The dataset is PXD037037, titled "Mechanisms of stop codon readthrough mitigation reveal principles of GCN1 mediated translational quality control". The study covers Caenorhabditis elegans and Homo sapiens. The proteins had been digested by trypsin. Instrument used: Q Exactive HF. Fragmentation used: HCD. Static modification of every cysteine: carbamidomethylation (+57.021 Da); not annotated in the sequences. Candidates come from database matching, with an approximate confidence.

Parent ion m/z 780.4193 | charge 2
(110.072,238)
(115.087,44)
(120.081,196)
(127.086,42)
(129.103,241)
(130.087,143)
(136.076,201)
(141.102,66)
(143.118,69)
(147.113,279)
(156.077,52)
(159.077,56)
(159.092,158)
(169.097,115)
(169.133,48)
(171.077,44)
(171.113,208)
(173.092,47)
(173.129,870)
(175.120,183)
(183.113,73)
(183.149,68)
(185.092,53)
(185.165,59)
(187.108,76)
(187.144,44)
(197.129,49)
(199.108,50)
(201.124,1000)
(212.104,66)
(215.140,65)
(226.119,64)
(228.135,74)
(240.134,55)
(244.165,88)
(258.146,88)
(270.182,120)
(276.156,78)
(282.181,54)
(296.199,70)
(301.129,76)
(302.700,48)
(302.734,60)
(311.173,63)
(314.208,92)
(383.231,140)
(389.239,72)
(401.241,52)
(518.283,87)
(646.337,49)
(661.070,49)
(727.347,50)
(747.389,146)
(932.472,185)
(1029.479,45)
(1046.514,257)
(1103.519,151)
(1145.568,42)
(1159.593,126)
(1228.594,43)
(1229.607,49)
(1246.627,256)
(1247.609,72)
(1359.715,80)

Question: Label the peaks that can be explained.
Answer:
147.113,y1+ +K
276.156,y2+ +E
389.239,y3+ +L
518.283,y4+ +E
646.337,y5+ +Q
747.389,y6+ +T
932.472,y8+ +GQ
1046.514,y9+ +N
1159.593,y10+ +L
1246.627,y11+ +S
1359.715,y12+ +I
201.124,b2+ +TV
314.208,b3+ +I
401.241,b4+ +S
129.103,y1-H2O+
130.087,y1-NH3+
258.146,y2-H2O+
1029.479,y9-NH3+
1229.607,y11-NH3+
183.113,b2-H2O+
296.199,b3-H2O+
383.231,b4-H2O+
173.129,a2+
228.135,int(LN)

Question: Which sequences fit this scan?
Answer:
- TVISLNGQTQELEK: secure

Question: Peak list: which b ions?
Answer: b2, b3 and b4.

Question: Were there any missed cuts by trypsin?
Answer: Missed sites: 0.